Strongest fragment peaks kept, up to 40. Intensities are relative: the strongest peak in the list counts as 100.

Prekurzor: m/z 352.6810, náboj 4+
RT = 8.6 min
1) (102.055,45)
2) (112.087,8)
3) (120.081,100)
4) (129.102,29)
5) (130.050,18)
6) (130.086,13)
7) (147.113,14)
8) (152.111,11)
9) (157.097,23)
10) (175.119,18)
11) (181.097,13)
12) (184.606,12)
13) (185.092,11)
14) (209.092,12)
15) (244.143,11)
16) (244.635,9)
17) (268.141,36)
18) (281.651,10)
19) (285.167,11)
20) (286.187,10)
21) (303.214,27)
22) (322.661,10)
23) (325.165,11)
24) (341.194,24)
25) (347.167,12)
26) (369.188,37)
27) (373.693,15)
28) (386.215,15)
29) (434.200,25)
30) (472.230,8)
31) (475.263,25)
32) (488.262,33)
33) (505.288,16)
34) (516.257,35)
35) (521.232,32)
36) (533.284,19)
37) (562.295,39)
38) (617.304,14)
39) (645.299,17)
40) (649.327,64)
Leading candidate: QRTFEPSSGDRK (confidence 0.99)
Calculated mass: 1406.6902 Da | Source protein: Gasdermin-D (Gsdmd, Q9D8T2) | Location: 238-249 | Taxon: Mus musculus
Fragment annotation: y1 (147.113), y2 (303.214), y2^2+ (152.111), y4 (475.263), y5 (562.295), y5^2+ (281.651), y6 (649.327), y6^2+ (325.165), y7^2+ (373.693), b2 (285.167), b3 (386.215), b4 (533.284), y1-H2O (129.102), y1-NH3 (130.086), y2-NH3 (286.187), b2-NH3 (268.141), b3-NH3 (369.188), b3-H2O^2+ (184.606), b4-NH3 (516.257), b5-NH3 (645.299), b5-H2O^2+ (322.661), a4 (505.288), internal-PS-CO (157.097), internal-PS (185.092), E immonium (102.055), R-NH3 immonium (112.087), F immonium (120.081)

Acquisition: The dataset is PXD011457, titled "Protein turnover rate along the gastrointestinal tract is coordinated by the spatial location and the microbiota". Sample origin: Mus musculus. Sample details: fraction: SAX fraction pH 11. Protease used: trypsin. Dissociation method: HCD.